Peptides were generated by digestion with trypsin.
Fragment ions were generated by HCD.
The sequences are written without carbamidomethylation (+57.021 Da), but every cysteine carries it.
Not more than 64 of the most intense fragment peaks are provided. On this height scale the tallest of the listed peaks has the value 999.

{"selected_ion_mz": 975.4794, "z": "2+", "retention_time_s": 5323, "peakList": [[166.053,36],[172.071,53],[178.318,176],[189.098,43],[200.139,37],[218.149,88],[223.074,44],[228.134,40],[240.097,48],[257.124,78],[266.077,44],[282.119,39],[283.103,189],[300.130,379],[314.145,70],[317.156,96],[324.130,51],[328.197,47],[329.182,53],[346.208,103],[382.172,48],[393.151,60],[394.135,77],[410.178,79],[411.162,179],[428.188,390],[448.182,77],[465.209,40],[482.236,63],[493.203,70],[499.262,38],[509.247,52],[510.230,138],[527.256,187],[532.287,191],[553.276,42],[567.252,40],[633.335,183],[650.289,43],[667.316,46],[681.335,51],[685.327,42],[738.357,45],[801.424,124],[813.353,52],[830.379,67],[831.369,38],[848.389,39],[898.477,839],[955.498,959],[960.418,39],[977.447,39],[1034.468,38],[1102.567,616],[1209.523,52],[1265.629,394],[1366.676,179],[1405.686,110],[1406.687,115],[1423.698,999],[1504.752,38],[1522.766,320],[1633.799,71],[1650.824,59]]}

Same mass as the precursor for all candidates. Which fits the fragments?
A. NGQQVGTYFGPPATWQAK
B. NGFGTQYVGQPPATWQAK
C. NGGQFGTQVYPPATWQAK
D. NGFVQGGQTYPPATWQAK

A = NGQQVGTYFGPPATWQAK. Matched b and y ion counts: 19 for A, 7 for B, 7 for C and 7 for D.

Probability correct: 0.99
Assignments: b2 = 172.071, y2-H2O = 200.139, y2 = 218.149, int(QV) = 228.134, int(QQ) = 257.124, b3-H2O = 282.119, b3-NH3 = 283.103, b3 = 300.130, int(GQQ) = 314.145, y3-H2O = 328.197, y3-NH3 = 329.182, y3 = 346.208, b4-H2O = 410.178, b4-NH3 = 411.162, b4 = 428.188, int(YFGP) = 465.209, a5 = 499.262, b5-H2O = 509.247, b5-NH3 = 510.230, b5 = 527.256, y4 = 532.287, int(PPATW) = 553.276, b6-NH3 = 567.252, y5 = 633.335, b7-H2O = 667.316, int(PPATWQ) = 681.335, b7 = 685.327, y7 = 801.424, b8-H2O = 830.379, b8-NH3 = 831.369, b8 = 848.389, y8 = 898.477, y9 = 955.498, b9-H2O = 977.447, b10-H2O = 1034.468, y10 = 1102.567, y11 = 1265.629, y12 = 1366.676, y13-H2O = 1405.686, y13-H2O 13C = 1406.687, y13 = 1423.698, y14-H2O = 1504.752, y14 = 1522.766, y15-NH3 = 1633.799, y15 = 1650.824